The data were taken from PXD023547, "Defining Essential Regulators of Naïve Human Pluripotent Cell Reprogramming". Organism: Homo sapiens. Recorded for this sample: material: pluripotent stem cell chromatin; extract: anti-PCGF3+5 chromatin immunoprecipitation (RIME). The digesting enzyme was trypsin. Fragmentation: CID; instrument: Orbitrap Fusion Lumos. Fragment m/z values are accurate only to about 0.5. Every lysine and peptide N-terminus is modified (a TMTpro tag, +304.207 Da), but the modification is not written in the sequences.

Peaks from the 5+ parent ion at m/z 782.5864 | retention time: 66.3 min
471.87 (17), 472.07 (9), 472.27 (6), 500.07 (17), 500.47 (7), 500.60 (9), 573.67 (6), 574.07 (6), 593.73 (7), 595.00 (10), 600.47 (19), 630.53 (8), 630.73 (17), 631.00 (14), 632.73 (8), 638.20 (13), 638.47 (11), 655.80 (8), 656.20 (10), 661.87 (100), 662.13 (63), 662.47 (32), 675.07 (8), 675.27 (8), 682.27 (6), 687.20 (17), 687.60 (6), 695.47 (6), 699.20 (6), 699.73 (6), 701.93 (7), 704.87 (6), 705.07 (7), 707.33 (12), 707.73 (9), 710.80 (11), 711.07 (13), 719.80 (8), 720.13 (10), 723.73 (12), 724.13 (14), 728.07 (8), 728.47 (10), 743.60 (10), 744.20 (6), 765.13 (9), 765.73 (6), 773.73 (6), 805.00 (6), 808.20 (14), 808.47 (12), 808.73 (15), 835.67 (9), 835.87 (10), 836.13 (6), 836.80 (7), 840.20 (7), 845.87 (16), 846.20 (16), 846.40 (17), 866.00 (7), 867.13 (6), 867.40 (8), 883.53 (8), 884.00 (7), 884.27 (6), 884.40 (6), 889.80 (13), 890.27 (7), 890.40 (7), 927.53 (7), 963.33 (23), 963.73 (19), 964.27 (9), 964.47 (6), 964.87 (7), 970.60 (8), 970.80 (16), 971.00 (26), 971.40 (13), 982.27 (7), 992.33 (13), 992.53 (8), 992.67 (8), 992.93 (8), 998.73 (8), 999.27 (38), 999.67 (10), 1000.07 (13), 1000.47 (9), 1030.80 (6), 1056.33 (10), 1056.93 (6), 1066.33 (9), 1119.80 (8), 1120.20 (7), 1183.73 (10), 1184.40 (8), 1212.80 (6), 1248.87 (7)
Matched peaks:
- 675.27: y5
- 631.00: y10^2
- 808.73: y13^2
- 963.73: y15^2
- 1056.33: y17^2
- 1120.20: y18^2
- 867.40: b5
- 992.53: b12^2
- 1066.33: b13^2
- 999.27: y16^2 or y8
Likeliest peptide: ADNN[Deamidated]FNKEQQNAFYEILNM[Oxidation]PNLNEEQR, uncertain, 45%; or ADN[Deamidated]NFNKEQQNAFYEILNM[Oxidation]PNLNEEQR, uncertain, 40%; or ADNNFN[Deamidated]KEQQNAFYEILNM[Oxidation]PNLNEEQR, outside chance, 5%
The fragments leave the site open.
Source protein: Immunoglobulin G-binding protein A (spa, P38507)
Species: Staphylococcus aureus